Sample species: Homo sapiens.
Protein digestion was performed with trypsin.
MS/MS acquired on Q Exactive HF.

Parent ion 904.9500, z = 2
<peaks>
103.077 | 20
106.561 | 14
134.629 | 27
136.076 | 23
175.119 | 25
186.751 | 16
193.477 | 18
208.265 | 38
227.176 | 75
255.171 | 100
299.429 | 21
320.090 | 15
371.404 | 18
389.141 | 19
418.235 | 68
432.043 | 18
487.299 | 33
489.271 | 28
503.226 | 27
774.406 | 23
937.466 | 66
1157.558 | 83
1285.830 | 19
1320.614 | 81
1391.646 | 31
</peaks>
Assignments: 175.119 is y1+ +R, 487.299 is y4+ +PSK, 774.406 is y7+ +TGE, 937.466 is y8+ +Y, 1157.558 is y10+ +GY, 1320.614 is y11+ +Y, 1391.646 is y12+ +A, 255.171 is b2+ +(ac)-VL, 418.235 is b3+ +Y, 489.271 is b4+ +A, 227.176 is a2+, 136.076 is imm(Y)
Peptide call: (ac)-VLYAYGYYTGEPSKR - strong
Mods: acetylation on the N-terminus; Elemental formula: C85H121N19O25; Cleavages seen: 8 of 14; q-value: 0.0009; Residues the ladder does not order: V1-L2, G6-Y7, T9-E11, P12-K14